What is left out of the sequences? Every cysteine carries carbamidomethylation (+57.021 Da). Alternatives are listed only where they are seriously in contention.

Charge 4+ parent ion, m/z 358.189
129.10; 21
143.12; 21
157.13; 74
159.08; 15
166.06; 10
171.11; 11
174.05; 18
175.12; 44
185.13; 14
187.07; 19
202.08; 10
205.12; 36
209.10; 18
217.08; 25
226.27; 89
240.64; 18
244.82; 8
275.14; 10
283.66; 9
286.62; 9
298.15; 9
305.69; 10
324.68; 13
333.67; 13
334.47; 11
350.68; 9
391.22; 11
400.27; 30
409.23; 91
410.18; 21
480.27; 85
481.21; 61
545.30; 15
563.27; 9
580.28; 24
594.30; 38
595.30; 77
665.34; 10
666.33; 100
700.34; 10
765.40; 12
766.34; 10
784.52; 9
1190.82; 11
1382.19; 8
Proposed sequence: ALAHSNAVADAPHR
Probability correct: 0.99
Modified residues: none
Share of listed intensity explained: 64%
Cleavages seen: 8 of 13
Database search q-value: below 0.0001
From protein: Signal recognition particle subunit SRP72 (CHLRE_03g182500v5, A8JH66)
Protein positions: 270-283
Residues whose order the peaks leave open: A1-L2, A3-N6, P12-H13
Assigned peaks: y1 = 175.12, y3 = 409.23, y3++ = 205.12, y4 = 480.27, y4++ = 240.64, y5 = 595.30, y5++ = 298.15, y6 = 666.33, y6++ = 333.67, y7 = 765.40, b2 = 185.13, b6 = 594.30, b7 = 665.34, y3-H2O = 391.22, a2 = 157.13, int. AV-CO = 143.12, int. AD-CO = 159.08, int. AV = 171.11, int. AD = 187.07, int. SN = 202.08, int. AH = 209.10, int. AHSN = 410.18

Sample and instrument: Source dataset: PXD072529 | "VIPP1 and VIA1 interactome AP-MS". Species in the dataset: Synechocystis sp. PCC 6803 and Chlamydomonas reinhardtii. Recorded for this sample: extract: co-immunoprecipitation eluate, in-gel trypsin digest. The sample was digested using trypsin. The experiment used HCD for fragmentation.